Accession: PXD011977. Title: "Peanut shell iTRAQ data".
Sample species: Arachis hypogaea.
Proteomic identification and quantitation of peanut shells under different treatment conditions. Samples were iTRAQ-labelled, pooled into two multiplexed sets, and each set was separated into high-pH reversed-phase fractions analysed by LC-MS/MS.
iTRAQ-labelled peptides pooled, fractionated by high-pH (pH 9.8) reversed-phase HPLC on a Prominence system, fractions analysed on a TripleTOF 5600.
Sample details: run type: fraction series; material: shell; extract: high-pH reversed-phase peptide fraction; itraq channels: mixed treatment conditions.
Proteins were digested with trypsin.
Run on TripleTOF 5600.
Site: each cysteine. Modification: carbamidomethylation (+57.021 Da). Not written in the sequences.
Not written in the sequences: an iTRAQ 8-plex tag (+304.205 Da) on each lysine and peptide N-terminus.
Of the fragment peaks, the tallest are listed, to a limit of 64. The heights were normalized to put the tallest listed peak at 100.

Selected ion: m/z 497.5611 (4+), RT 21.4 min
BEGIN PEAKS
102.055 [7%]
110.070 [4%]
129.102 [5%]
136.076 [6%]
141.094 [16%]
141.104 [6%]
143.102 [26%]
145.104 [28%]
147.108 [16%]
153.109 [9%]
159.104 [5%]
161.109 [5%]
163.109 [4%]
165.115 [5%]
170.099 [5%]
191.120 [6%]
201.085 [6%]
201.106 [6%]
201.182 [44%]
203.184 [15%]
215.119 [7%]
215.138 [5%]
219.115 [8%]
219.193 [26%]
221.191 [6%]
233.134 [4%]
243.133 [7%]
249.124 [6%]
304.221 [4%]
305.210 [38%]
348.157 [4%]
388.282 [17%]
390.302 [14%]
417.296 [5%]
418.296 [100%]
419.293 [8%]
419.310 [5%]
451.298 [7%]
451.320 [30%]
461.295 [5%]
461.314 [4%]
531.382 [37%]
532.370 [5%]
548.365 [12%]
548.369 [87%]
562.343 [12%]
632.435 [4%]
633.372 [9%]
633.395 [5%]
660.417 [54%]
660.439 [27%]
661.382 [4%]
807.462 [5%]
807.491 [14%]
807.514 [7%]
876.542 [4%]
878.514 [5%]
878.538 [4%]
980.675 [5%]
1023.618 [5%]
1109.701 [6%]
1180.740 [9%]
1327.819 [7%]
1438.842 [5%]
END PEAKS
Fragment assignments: 451.320 y(1), 548.369 y(2), 980.675 y(3), 1109.701 y(4), 1180.740 y(5), 1327.819 y(6), 418.296 b(1), 531.382 b(2), 660.417 b(3), 807.491 b(4), 878.538 b(5), 1438.842 y(7)-H2O, 390.302 a(1), 632.435 a(3), 201.085 int. AE, 215.138 int. IE-CO, 219.115 int. FA, 243.133 int. IE, 348.157 int. EFA, 102.055 imm(E), 305.210 cleaved tag
Best match: IIEFAEKPK (0.99)
Modified residues: only the fixed ones
Theoretical neutral mass: 1986.2282 Da
Precursor mass error: -6.5 ppm
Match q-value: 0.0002
Neutral mass: 1986.215 Da
Order not shown by the fragments: none